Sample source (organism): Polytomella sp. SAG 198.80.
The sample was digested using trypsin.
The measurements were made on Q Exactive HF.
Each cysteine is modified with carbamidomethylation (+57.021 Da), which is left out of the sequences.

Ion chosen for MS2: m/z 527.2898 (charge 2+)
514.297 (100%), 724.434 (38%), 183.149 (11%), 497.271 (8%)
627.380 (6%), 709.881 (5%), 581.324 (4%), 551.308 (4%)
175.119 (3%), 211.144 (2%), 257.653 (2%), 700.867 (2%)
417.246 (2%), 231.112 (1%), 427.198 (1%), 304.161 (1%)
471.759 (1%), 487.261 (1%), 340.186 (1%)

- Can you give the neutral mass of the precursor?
  Neutral mass = 2 × (m/z − 1.00728) = 1052.565 Da.

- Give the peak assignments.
  y1 = 175.119, PI-CO internal = 183.149, PI internal = 211.144, a2 = 231.112, y4++ = 257.653, y2 = 304.161, PIE internal = 340.186, y3 = 417.246, b4 = 427.198, y4-NH3 = 497.271, y4 = 514.297, y5 = 627.380, y6 = 724.434

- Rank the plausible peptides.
  [Gln->pyro-Glu]-QFAPIPIER (confidence 99%)

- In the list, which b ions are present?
  b4.

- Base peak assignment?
  m/z 514.297 is y4: the last 4 residues (PIER), charge 1+.

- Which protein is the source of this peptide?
  ATP synthase subunit alpha (PPAR00522_LOCUS16928, A0A7S0V9Y1, Polytomella parva), residues 488 to 496.